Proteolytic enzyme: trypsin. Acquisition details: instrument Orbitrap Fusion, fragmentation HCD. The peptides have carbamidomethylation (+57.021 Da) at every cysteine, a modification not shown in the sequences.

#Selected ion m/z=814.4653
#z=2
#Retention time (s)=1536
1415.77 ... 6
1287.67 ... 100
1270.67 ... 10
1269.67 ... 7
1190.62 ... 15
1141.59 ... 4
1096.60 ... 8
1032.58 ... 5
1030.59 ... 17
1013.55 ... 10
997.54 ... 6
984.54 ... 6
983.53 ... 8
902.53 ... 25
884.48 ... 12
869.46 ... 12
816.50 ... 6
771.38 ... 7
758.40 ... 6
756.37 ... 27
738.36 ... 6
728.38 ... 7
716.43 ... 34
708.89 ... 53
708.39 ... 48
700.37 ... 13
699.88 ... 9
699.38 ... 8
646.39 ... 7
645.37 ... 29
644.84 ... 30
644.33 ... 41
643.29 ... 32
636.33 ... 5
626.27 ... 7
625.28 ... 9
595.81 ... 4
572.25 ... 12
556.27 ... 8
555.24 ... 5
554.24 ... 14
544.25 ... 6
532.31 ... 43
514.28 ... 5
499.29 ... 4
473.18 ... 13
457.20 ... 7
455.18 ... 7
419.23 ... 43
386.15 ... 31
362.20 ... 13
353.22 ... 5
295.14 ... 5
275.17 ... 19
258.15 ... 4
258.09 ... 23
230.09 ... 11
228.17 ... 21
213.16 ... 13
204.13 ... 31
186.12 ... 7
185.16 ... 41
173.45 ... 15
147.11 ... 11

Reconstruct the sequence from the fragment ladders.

Precursor m/z 814.4653, charge 2+, neutral mass 1626.916 Da.

y ions read from the C-terminal end; the starting point is water plus a proton (19.018):
y1 147.11: +128.09 = K
y2 204.13: +57.02 = G
y3 275.17: +71.04 = A
y4 362.20: +87.03 = S
y5 419.23: +57.03 = G
y6 532.31: +113.08 = L/I
y8 716.43: +184.12 = possibly A + L/I (order not shown)
y10 902.53: +186.10 = possibly S + V (order not shown)
y11 1030.59: +128.06 = Q
y12 1190.62: +160.03 = C(+57.02)
y13 1287.67: +97.05 = P
y14 1415.77: +128.10 = K
The gap from the last y ion to the whole peptide (MH+) is 212.15, which corresponds to possibly L/I + V (order not shown)

The b series is read from the N-terminus and starts from a proton (1.007):
b2 213.16: +212.15 = possibly L/I + V (order not shown)
b? 983.53: +770.37 = an open gap
b? 1096.60: +113.07 = L/I

Across the two ladders, b 983.53 to the complement of y 716.43: 71.03 = A

So far the sequence reads <gap 212.15>KPCQ<gap 186.10>ALLGSAGK, with masses in place of the unread parts. Mass does not tell L from I, so L stands for either.

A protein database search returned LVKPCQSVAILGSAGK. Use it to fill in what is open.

- LV: calculated 212.152, observed 212.15
- SV: calculated 186.100, observed 186.10
Peptide mass: 1626.913 Da (calculated).

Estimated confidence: secure
Fragment ions:
m/z 1287.67: y13
m/z 708.89: y14(2+) M+1
m/z 708.39: y14(2+)
m/z 419.23: y5
m/z 532.31: y6
m/z 644.33: y13(2+)
m/z 185.16: a2
m/z 716.43: y8
m/z 643.29: internal PCQSVA
m/z 386.15: internal PCQ
m/z 204.13: y2
m/z 902.53: y10
m/z 258.09: internal PC
m/z 228.17: internal VK
m/z 275.17: y3
m/z 1030.59: y11
m/z 1190.62: y12
m/z 362.20: y4
m/z 213.16: b2
m/z 473.18: internal PCQS
m/z 572.25: internal PCQSV
m/z 147.11: y1
m/z 230.09: internal PC-CO
m/z 1270.67: y13-H2O M+1
m/z 1013.55: y11-NH3
m/z 699.88: y14-NH3(2+)
m/z 983.53: b9
m/z 699.38: y14-H2O(2+)
m/z 1096.60: b10
m/z 186.12: y2-H2O
m/z 1269.67: y13-H2O
m/z 1415.77: y14
m/z 595.81: y12(2+)
m/z 258.15: y3-NH3